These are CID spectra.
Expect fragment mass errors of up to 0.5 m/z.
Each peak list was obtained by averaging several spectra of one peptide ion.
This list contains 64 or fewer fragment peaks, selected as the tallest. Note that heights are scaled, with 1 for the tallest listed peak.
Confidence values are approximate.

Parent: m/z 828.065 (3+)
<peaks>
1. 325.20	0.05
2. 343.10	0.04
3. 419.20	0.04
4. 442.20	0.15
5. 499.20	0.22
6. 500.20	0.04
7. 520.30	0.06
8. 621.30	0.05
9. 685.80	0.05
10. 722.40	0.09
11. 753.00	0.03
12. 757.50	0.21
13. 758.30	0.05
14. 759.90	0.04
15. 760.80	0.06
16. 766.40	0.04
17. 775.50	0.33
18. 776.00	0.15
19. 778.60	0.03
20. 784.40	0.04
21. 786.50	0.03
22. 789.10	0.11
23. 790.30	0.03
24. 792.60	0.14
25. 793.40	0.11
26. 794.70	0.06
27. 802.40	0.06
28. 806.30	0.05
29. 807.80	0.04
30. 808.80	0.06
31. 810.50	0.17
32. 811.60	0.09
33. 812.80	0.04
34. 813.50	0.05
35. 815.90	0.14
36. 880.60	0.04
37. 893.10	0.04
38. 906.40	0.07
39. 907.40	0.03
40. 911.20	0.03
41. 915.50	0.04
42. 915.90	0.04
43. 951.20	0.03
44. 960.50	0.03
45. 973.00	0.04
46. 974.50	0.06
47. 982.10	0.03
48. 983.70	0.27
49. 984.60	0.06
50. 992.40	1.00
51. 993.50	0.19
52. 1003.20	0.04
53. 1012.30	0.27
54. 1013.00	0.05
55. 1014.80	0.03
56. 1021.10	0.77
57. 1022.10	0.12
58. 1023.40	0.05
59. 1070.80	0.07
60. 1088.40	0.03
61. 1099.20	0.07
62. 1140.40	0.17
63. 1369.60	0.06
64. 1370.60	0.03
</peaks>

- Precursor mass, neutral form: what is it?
  That works out to 2481.173 Da: (m/z − 1.00728) × 3.

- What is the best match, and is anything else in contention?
  [+42.0106]-AATGVGPGPGVGAGSGPGAAASATTTEDR, firm

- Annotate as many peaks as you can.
  y23++ (992.40) | y24++ (1021.10) | y23-H2O++ (983.70) | y24-H2O++ or y24-NH3++ (1012.30) | b6 (499.20) | b20-H2O++ (757.50) | b5 (442.20) | y18++ (789.10) | y6 (722.40) | y26++ (1099.20) | b11 (906.40) | y4 (520.30) | b4-H2O (325.20) | y5 (621.30) | y3 (419.20) | y21++ (915.50) | b6 iso1 (500.20) | b20++ (766.40) | b4 (343.10) | b11 iso1 (907.40) | b25++ (982.10)